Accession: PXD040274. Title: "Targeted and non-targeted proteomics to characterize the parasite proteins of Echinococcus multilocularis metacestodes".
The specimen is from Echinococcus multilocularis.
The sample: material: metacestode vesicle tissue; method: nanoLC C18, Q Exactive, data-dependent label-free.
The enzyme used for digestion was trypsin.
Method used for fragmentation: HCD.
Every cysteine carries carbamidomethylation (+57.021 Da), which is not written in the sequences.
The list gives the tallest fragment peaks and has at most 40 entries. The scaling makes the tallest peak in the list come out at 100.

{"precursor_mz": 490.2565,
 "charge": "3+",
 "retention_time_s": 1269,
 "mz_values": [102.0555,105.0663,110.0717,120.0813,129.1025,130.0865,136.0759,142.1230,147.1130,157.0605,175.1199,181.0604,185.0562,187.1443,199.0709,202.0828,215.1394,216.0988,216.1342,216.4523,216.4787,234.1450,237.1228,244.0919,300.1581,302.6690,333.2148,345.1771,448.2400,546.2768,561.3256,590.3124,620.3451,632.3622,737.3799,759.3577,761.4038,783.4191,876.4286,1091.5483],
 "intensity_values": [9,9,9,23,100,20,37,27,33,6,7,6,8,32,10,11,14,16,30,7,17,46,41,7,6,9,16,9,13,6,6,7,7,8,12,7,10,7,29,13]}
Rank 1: ITYSKDEALDVSK [99%]
Modified residues: none | Mass error: +1.3 ppm | Explained intensity: 59% | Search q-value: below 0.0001 | Protein match: Succinate--CoA ligase [ADP-forming] subunit beta, mitochondrial (EmuJ_000519200, A0A068XZR5) | Protein positions: 95-107 | Neutral mass: 1467.748 Da | Order not shown by the fragments: I1-T2, Y3-K5
Interpreted peaks: 102.06 immonium E | 129.10 y1-H2O | 130.09 y1-NH3 | 136.08 immonium Y | 147.11 y1 | 187.14 a2 | 215.14 b2 | 216.13 y2-H2O | 234.15 y2 | 300.16 int ALD | 333.21 y3 | 448.24 y4 | 561.33 y5 | 632.36 y6 | 761.40 y7 | 876.43 y8